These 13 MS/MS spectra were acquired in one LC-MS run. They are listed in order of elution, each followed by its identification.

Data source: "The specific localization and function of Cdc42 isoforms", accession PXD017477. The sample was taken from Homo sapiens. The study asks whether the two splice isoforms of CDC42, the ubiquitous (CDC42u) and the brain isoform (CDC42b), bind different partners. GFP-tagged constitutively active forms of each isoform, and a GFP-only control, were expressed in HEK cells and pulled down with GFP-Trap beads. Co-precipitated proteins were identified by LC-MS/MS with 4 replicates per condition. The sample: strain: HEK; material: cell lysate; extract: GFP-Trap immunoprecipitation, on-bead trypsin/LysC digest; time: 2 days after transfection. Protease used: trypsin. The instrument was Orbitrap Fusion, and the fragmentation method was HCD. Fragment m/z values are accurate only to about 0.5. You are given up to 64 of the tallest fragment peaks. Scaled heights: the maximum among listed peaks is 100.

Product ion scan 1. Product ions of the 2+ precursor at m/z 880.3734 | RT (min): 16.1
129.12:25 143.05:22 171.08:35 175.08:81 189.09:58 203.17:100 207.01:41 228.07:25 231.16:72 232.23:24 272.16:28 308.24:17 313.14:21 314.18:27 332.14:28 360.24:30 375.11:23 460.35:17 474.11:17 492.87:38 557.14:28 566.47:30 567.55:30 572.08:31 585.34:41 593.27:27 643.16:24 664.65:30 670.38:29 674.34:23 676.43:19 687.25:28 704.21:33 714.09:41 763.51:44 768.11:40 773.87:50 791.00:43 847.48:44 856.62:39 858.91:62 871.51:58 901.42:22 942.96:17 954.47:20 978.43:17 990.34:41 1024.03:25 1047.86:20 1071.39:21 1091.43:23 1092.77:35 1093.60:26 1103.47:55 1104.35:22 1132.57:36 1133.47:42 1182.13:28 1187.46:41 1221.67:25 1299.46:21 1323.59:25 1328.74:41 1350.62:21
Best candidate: MVTEDQSKATEECTST
Probability correct: 0.90
Protein match: Large ribosomal subunit protein mL39 (MRPL39, Q9NYK5); Protein positions: 323-338; Species: Homo sapiens
Peak annotations: 203.17 = a2, 207.01 = y2, 231.16 = b2, 308.24 = y3, 314.18 = b3-18, 332.14 = b3, 460.35 = b8^2+, 687.25 = b6-17, 704.21 = b6, 871.51 = precursor-18^2+, 901.42 = b8-18, 990.34 = b9, 1091.43 = b10, 1299.46 = y12

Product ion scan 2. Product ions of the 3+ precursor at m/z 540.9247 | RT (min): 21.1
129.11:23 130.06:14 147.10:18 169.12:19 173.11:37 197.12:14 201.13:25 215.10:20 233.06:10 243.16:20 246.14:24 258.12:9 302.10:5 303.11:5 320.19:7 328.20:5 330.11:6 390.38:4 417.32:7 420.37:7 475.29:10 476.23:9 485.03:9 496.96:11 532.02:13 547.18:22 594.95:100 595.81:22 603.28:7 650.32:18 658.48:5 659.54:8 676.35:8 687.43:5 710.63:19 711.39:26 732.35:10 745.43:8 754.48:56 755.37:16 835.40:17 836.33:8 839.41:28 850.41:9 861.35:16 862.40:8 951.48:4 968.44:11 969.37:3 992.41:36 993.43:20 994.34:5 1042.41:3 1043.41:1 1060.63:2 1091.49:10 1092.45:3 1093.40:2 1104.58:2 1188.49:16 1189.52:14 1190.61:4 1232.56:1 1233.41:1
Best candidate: LSCEPVMEEKAQEK
Probability correct: 0.90
Protein match: Cdc42 effector protein 3 (CDC42EP3, Q9UKI2); Protein positions: 143-156; Species: Homo sapiens
Peak annotations: 129.11 = y1-18, 147.10 = y1, 173.11 = a2, 201.13 = b2, 258.12 = y2-18, 302.10 = y5^2+, 475.29 = y4, 496.96 = y8^2+, 594.95 = y10^2+, 603.28 = y5, 650.32 = y11-18^2+, 659.54 = y11^2+, 710.63 = y12^2+, 732.35 = y6, 745.43 = y13-18^2+, 754.48 = y13^2+, 861.35 = y7, 862.40 = y7 M+1, 992.41 = y8, 993.43 = y8 M+1, 1091.49 = y9, 1092.45 = y9 M+1, 1188.49 = y10, 1189.52 = y10 M+1

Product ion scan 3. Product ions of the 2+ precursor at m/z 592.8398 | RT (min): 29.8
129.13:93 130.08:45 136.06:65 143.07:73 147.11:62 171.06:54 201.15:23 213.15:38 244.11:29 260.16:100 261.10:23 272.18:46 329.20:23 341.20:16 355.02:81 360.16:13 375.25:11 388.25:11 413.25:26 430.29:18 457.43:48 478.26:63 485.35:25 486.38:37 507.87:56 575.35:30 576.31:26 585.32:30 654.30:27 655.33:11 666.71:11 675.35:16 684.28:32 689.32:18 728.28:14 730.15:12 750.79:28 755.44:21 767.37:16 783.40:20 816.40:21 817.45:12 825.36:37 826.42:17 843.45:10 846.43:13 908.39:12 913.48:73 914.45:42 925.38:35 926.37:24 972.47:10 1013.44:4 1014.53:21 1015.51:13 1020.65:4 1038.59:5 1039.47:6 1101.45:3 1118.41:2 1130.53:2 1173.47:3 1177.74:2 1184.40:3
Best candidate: GITPCKPIDIK
Probability correct: 0.90
Protein match: Dihydroxyacetone phosphate acyltransferase (GNPAT, O15228); Protein positions: 62-72; Species: Homo sapiens
Peak annotations: 129.13 = y1-18, 143.07 = a2, 147.11 = y1, 171.06 = b2, 244.11 = a3, 260.16 = y2, 272.18 = b3, 341.20 = a4, 375.25 = y3, 457.43 = y8^2+, 507.87 = y9^2+, 585.32 = y5, 816.40 = y7, 817.45 = y7 M+1, 908.39 = b9-17, 913.48 = y8, 914.45 = y8 M+1, 925.38 = b9, 926.37 = b9 M+1, 1014.53 = y9, 1015.51 = y9 M+1, 1020.65 = b10-18, 1038.59 = b10

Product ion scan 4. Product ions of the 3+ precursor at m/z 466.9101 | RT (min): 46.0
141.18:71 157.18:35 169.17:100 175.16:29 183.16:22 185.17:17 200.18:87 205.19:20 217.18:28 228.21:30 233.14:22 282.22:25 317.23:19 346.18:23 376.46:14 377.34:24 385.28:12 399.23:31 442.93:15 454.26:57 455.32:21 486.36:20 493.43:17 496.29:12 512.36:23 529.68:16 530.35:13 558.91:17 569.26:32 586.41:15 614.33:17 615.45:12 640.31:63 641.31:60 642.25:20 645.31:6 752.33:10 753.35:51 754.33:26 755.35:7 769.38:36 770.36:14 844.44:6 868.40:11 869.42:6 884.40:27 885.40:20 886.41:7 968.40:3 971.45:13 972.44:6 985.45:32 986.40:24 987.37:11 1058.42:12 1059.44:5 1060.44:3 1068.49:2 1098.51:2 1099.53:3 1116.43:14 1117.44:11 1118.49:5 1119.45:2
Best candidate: NLLSCVQEIHSR
Probability correct: 0.90
Protein match: Midasin (MDN1, Q9NU22); Protein positions: 4255-4266; Species: Homo sapiens
Peak annotations: 157.18 = y1-18, 175.16 = y1, 200.18 = a2, 228.21 = b2, 385.28 = y6^2+, 399.23 = y3, 486.36 = y8^2+, 512.36 = y4, 529.68 = y9^2+, 569.26 = b10^2+, 586.41 = y10^2+, 641.31 = y5, 642.25 = y5 M+1, 769.38 = y6, 770.36 = y6 M+1, 868.40 = y7, 971.45 = y8, 972.44 = y8 M+1, 1058.42 = y9, 1059.44 = y9 M+1

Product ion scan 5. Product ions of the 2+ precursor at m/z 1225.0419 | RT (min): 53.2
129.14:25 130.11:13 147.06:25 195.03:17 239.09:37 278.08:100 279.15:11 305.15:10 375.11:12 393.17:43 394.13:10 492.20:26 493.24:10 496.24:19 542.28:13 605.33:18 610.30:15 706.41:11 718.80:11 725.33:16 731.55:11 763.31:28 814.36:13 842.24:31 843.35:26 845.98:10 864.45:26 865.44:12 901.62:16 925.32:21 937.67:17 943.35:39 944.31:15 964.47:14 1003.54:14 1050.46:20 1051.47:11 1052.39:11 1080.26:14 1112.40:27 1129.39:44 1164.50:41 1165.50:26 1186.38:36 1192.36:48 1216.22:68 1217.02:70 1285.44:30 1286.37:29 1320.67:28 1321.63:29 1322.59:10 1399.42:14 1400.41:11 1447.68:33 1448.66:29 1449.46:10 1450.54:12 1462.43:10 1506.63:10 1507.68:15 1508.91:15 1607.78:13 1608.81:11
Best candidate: HTQENCETWGVNGETGTLVDMK
Probability correct: 0.90
Protein match: T-complex protein 1 subunit gamma (CCT3, P49368); Protein positions: 470-491; Species: Homo sapiens
Peak annotations: 129.14 = y1-18, 147.06 = y1, 239.09 = b2, 278.08 = y2, 375.11 = y3-18, 393.17 = y3, 394.13 = y3 M+1, 492.20 = y4, 493.24 = y4 M+1, 496.24 = b4, 605.33 = y5, 610.30 = b5, 706.41 = y6, 763.31 = y7, 814.36 = a7, 842.24 = b7, 864.45 = y8, 865.44 = y8 M+1, 925.32 = b8-18, 943.35 = b8, 944.31 = b8 M+1, 1050.46 = y10, 1051.47 = y10 M+1, 1112.40 = b9-17, 1129.39 = b9, 1164.50 = y11, 1165.50 = y11 M+1, 1186.38 = b10, 1216.22 = precursor-18^2+, 1217.02 = precursor-17^2+, 1285.44 = b11, 1286.37 = b11 M+1, 1320.67 = y13, 1399.42 = b12, 1400.41 = b12 M+1, 1506.63 = y14, 1607.78 = y15, 1608.81 = y15 M+1

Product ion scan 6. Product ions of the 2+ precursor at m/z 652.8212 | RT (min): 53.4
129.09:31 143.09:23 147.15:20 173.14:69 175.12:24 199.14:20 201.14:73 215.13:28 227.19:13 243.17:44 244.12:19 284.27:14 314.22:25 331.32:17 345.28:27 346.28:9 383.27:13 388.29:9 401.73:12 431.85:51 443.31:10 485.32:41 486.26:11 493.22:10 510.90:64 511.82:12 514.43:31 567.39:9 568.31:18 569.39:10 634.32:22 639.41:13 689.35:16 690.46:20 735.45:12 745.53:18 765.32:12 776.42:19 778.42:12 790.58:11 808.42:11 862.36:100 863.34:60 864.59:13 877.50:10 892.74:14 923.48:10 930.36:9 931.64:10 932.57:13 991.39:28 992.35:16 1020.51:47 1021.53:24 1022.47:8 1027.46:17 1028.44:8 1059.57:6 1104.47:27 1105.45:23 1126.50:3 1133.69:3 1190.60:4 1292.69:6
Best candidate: TVIEPMACDGLR
Probability correct: 0.90
Protein match: Plasma membrane calcium-transporting ATPase 4 (ATP2B4, P23634); Protein positions: 625-636; Species: Homo sapiens
Peak annotations: 173.14 = a2, 175.12 = y1, 201.14 = b2, 314.22 = b3, 345.28 = y3, 383.27 = y7^2+, 431.85 = y8^2+, 443.31 = b4, 634.32 = y6, 765.32 = y7, 862.36 = y8, 863.34 = y8 M+1, 991.39 = y9, 992.35 = y9 M+1, 1104.47 = y10, 1105.45 = y10 M+1

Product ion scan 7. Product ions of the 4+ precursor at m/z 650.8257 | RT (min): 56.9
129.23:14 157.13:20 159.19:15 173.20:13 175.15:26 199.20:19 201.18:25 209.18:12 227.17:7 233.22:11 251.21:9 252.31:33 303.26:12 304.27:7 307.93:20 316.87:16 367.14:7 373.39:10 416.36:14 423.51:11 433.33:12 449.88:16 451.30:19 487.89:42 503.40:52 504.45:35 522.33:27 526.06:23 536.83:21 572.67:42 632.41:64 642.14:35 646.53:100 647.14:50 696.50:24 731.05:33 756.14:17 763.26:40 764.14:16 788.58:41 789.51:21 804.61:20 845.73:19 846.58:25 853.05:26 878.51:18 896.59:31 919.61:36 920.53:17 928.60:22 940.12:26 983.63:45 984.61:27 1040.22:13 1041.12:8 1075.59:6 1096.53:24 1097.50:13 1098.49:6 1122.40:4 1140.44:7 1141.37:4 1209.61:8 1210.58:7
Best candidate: EAIHALSSSEDGGHIFCTLESLKR
Probability correct: 0.90
Protein match: Telomere length regulation protein TEL2 homolog (TELO2, Q9Y4R8); Protein positions: 14-37; Species: Homo sapiens
Peak annotations: 157.13 = y1-18, 173.20 = a2, 175.15 = y1, 201.18 = b2, 252.31 = y4^2+, 303.26 = y2, 316.87 = y5^2+, 373.39 = y6^2+, 416.36 = y3, 433.33 = b4-18, 451.30 = b4, 487.89 = y13^3+, 503.40 = y4, 522.33 = b5, 526.06 = y14^3+, 632.41 = y5, 646.53 = precursor-18^4+, 696.50 = b14^2+, 731.05 = y13^2+, 763.26 = y21^3+, 788.58 = y14^2+, 846.58 = y7, 853.05 = y15^2+, 896.59 = y16^2+ or b9, 919.61 = b18-18^2+, 928.60 = b18^2+, 940.12 = y17^2+, 983.63 = y18^2+, 1040.22 = y19^2+, 1075.59 = y20^2+, 1096.53 = y9, 1097.50 = y9 M+1, 1140.44 = b11, 1141.37 = b11 M+1, 1209.61 = y10, 1210.58 = y10 M+1

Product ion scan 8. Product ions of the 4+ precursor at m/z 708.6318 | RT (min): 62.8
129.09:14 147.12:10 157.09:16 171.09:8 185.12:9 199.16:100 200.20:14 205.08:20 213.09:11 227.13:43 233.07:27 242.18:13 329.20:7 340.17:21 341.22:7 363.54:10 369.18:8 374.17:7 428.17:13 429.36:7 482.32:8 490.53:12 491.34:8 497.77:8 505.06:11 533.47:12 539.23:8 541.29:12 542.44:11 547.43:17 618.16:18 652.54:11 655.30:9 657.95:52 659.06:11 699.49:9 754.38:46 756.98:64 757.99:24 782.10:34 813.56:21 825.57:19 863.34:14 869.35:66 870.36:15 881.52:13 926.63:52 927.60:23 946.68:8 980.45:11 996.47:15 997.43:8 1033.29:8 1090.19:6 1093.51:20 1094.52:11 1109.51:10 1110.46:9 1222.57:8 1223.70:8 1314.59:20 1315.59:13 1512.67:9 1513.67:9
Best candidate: IIPDSKINVPELPTPDEDNKLEVQK
Probability correct: 0.90
Molecular formula: C125H207N31O43; Protein match: Centromere/kinetochore protein zw10 homolog (ZW10, O43264); Protein positions: 425-449; Species: Homo sapiens
Peak annotations: 129.09 = y1-18, 147.12 = y1, 199.16 = a2, 227.13 = b2, 374.17 = y3, 505.06 = y13^3+, 539.23 = b10^2+, 618.16 = y16^3+, 657.95 = y11^2+, 699.49 = y12-18^2+, 756.98 = y13^2+, 813.56 = y14^2+, 869.35 = y23^3+, 881.52 = b8, 926.63 = y16^2+, 980.45 = b9, 1033.29 = y18^2+, 1314.59 = y11, 1315.59 = y11 M+1, 1512.67 = y13, 1513.67 = y13 M+1

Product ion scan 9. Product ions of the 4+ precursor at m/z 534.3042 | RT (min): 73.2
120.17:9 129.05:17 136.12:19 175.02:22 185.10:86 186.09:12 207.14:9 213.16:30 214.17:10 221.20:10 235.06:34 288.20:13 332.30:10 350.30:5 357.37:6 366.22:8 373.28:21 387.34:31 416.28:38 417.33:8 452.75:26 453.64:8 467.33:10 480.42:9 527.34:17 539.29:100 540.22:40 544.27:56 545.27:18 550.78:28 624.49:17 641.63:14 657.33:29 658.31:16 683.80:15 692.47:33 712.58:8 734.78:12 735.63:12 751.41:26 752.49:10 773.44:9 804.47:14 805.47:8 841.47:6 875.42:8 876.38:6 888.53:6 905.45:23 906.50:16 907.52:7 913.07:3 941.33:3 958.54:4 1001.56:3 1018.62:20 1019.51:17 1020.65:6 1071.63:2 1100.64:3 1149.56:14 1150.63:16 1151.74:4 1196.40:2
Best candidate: LVPAVRDPHMLTFLQQLR
Probability correct: 0.99
Molecular formula: C97H160N28O24S; Protein match: DALR anticodon-binding domain-containing protein 3 (DALRD3, Q5D0E6); Protein positions: 159-176; Species: Homo sapiens
Peak annotations: 120.17 = immonium F, 175.02 = y1, 185.10 = a2, 213.16 = b2, 288.20 = y2, 416.28 = y3, 417.33 = y3 M+1, 480.42 = b5, 527.34 = y4-17, 544.27 = y4, 545.27 = y4 M+1, 641.63 = y16^3+, 657.33 = y5, 692.47 = y11^2+, 751.41 = b7, 752.49 = b7 M+1, 804.47 = y6, 805.47 = y6 M+1, 888.53 = y7-17, 905.45 = y7, 906.50 = y7 M+1, 913.07 = y15^2+, 1001.56 = y8-17, 1018.62 = y8, 1149.56 = y9

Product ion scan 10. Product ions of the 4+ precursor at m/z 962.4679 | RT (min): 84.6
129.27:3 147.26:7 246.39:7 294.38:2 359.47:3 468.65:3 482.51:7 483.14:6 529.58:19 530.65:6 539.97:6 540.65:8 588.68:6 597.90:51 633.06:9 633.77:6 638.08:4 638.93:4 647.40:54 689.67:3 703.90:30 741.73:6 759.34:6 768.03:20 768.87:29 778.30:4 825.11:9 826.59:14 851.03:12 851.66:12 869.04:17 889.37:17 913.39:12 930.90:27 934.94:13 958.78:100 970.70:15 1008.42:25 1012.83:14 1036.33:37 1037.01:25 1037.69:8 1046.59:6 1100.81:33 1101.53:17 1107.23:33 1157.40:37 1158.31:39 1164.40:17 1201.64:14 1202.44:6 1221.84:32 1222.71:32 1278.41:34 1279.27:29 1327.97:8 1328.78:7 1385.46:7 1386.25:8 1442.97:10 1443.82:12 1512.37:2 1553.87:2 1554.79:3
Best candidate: EQRDPTVHDDVLELEMDELNRHECMAPLTALVK
Probability correct: 0.90
Protein match: DNA-dependent protein kinase catalytic subunit (PRKDC, P78527); Protein positions: 2070-2102; Species: Homo sapiens
Peak annotations: 147.26 = y1, 246.39 = y2, 359.47 = y3, 482.51 = b8^2+, 539.97 = b9^2+, 741.73 = y7, 768.03 = b13^2+, 826.59 = b7, 889.37 = b15^2+, 913.39 = y16^2+, 970.70 = y17^2+, 1012.83 = b25^3+, 1036.33 = y18^2+ or b26^3+, 1046.59 = y10, 1100.81 = y19^2+, 1107.23 = y29^3+, 1157.40 = y20^2+, 1201.64 = b31^3+, 1221.84 = y21^2+, 1278.41 = y22^2+, 1327.97 = y23^2+ or b22-18^2+, 1385.46 = y24^2+, 1442.97 = y25^2+, 1443.82 = b24-18^2+

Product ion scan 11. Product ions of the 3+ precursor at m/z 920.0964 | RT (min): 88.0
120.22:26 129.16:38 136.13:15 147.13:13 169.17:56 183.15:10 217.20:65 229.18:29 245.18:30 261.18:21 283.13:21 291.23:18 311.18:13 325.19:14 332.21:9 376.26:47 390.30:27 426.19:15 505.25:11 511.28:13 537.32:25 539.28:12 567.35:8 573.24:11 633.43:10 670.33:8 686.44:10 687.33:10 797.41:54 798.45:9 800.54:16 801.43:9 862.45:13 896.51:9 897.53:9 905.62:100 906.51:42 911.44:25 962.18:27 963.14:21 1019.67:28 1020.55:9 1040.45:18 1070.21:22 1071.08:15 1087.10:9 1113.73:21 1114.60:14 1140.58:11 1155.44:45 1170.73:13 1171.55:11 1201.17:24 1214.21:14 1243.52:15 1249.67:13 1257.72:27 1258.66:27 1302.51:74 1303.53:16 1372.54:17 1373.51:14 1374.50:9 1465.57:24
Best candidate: LMSSNSTDLPLNIECFMNDKDVSGK
Probability correct: 0.90
Protein match: Heat shock protein 105 kDa (HSPH1, Q92598); Protein positions: 276-300; Species: Homo sapiens
Peak annotations: 120.22 = immonium F, 129.16 = y1-18, 147.13 = y1, 217.20 = a2, 245.18 = b2, 291.23 = y3, 332.21 = b3, 390.30 = y4, 505.25 = y5, 633.43 = y6, 800.54 = y14^2+, 862.45 = y8, 905.62 = y16^2+, 962.18 = y17^2+, 1019.67 = y18^2+, 1070.21 = y19^2+, 1113.73 = y20^2+, 1140.58 = y10, 1170.73 = y21^2+, 1214.21 = y22^2+, 1243.52 = y11, 1257.72 = y23^2+, 1372.54 = y12, 1373.51 = y12 M+1

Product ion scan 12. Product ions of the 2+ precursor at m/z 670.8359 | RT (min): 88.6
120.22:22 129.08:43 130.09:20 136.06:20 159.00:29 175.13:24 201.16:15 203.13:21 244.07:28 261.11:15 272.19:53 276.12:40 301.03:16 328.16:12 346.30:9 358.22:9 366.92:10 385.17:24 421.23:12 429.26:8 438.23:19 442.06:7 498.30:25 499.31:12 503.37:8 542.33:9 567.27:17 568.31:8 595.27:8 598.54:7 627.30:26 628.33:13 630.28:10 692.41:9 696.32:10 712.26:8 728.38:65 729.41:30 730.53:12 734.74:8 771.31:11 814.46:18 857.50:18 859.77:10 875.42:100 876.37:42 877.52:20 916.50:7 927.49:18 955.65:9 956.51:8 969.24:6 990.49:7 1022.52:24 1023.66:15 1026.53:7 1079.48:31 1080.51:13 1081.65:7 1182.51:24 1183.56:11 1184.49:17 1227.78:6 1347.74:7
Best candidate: ASCGFFTELLPR
Probability correct: 0.90
Protein match: Importin-13 (IPO13, O94829); Protein positions: 836-847; Species: Homo sapiens
Peak annotations: 159.00 = b2, 175.13 = y1, 244.07 = b3-18, 272.19 = y2, 301.03 = b4-18, 385.17 = y3, 429.26 = y7-18^2+, 438.23 = y7^2+ or a5, 498.30 = y4, 595.27 = b6-18, 627.30 = y5, 628.33 = y5 M+1, 728.38 = y6, 729.41 = y6 M+1, 875.42 = y7, 876.37 = y7 M+1, 1022.52 = y8, 1023.66 = y8 M+1, 1079.48 = y9, 1080.51 = y9 M+1, 1182.51 = y10, 1183.56 = y10 M+1

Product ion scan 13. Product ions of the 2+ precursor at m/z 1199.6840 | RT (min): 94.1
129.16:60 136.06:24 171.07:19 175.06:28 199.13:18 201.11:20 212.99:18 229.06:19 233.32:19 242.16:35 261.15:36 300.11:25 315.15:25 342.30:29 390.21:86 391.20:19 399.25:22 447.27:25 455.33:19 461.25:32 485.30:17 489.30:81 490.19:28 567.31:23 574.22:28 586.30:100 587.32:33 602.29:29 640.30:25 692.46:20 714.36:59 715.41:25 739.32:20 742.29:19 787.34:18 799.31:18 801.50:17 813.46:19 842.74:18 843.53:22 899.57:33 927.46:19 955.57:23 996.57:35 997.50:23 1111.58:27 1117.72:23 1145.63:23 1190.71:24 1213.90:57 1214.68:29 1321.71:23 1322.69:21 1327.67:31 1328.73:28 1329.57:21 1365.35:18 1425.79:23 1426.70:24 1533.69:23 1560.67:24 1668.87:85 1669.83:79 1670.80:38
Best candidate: FLEVIKPFCVILPEIQKPER
Probability correct: 0.90
Protein match: Protein transport protein Sec61 subunit alpha isoform 1 (SEC61A1, P61619); Protein positions: 5-24; Species: Homo sapiens
Peak annotations: 175.06 = y1, 261.15 = b2, 390.21 = b3, 391.20 = b3 M+1, 461.25 = a4, 489.30 = b4, 490.19 = b4 M+1, 602.29 = b5, 640.30 = y5-17, 899.57 = y7, 955.57 = y16^2+, 996.57 = y8, 997.50 = y8 M+1, 1190.71 = precursor-18^2+, 1321.71 = y11, 1322.69 = y11 M+1, 1668.87 = y14, 1669.83 = y14 M+1